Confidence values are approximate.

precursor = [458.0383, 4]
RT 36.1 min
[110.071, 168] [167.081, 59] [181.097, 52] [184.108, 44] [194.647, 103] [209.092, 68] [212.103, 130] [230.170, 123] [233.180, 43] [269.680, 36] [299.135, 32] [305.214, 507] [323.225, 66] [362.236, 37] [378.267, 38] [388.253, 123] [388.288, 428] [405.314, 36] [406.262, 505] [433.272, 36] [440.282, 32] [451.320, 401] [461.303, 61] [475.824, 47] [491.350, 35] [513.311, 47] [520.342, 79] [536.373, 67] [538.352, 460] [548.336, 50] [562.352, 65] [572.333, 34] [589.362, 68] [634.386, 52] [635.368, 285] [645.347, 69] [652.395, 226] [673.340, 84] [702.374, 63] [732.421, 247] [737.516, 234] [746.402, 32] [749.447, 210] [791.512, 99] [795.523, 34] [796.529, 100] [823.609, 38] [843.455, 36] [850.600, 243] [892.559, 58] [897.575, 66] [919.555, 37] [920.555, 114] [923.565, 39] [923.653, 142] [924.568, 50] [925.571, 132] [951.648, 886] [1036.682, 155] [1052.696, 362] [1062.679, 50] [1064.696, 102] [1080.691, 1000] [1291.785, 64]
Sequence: [TMTpro]-TLK[TMTpro]EPNSK[TMTpro] [very high, 99%]
Molecular formula: C63[13C]21H144N14[15N]6O23; Calculated mass: 1828.1240 Da; Precursor mass error: +0.1 ppm; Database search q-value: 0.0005; Organism: Rattus norvegicus; Order taken from the database: L2-K3
Peak annotations: y1 (451.320); y2 (538.352); y2(2+) (269.680); y3 (652.395); y4 (749.447); b1 (406.262); b3 (951.648); b4 (1080.691); b6 (1291.785); y2-H2O (520.342); y3-H2O (634.386); y3-NH3 (635.368); y4-NH3 (732.421); b4-H2O (1062.679); a1 (378.267); a2 (491.350); a3 (923.653); a4 (1052.696); internal PN-CO (184.108); internal PN (212.103); internal PNS (299.135); internal K[TMTpro]E (562.352); intact tag (305.214)

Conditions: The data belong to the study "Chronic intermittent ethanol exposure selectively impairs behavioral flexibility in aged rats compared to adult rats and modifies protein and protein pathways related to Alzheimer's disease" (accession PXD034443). Taxon: Rattus norvegicus. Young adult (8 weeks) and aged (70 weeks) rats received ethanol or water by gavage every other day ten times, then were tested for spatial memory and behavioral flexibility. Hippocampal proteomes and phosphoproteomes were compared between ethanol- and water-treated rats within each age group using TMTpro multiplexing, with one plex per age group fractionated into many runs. Recorded for this sample: material: hippocampus; time: young adult (8 weeks old at start); tmt mix: ethanol gavage and water gavage rats; fraction: 13. Proteins were proteolysed with trypsin. Note that the instrument was Q Exactive HF.